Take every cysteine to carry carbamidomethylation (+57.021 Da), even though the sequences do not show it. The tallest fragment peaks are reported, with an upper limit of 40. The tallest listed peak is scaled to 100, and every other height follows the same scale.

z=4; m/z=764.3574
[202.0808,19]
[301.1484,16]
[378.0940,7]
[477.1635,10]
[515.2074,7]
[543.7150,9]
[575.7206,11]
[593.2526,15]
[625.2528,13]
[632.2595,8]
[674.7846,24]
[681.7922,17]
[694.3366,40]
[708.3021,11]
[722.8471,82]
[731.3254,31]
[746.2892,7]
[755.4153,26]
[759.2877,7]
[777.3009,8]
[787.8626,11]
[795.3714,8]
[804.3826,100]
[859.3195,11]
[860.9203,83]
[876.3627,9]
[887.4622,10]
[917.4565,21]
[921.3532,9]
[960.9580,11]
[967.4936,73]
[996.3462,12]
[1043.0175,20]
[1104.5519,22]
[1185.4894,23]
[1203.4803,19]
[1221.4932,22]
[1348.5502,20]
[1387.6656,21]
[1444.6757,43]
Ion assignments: 755.4153 -> y6+; 967.4936 -> y8+; 1104.5519 -> y9+; 1387.6656 -> y12+; 694.3366 -> y12++; 1444.6757 -> y13+; 722.8471 -> y13++; 804.3826 -> y14++; 860.9203 -> y15++; 917.4565 -> y16++; 202.0808 -> b2+; 301.1484 -> b3+; 777.3009 -> b7+; 876.3627 -> b8+; 1221.4932 -> b12+; 795.3714 -> y14-H2O++; 759.2877 -> b7-H2O+; 1203.4803 -> b12-H2O+; 378.0940 -> internal DDM[Oxidation]; 477.1635 -> internal VDDM[Oxidation]; 708.3021 -> internal PDHCVV
Proposed peptide: SNVVDDM[Oxidation]VGSNSILYGPGEHPDHCVVIK
Confidence in the match: 0.90
Modified residues: oxidation on M7 | Elemental formula: C130H204N36O45S2 | Theoretical neutral mass: 3053.4223 Da | Error: -7.1 ppm | Matched intensity: 71% | Bond coverage: 12 of 27 | Stretches of unproven order: S1-N2, V4-M7, G9-S12, P17-E19, P21-D22, H23-K28

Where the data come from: The sample comes from Polytomella sp. SAG 198.80. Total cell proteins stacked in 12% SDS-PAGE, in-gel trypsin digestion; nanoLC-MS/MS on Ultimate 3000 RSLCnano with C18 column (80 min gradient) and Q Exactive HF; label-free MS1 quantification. Sample details: strain: SAG 198.80; material: cells; medium: HAP medium with acetate (1 gC/L); time: exponential growth phase. The sample was digested using trypsin. Tandem mass spectra were obtained on Q Exactive HF.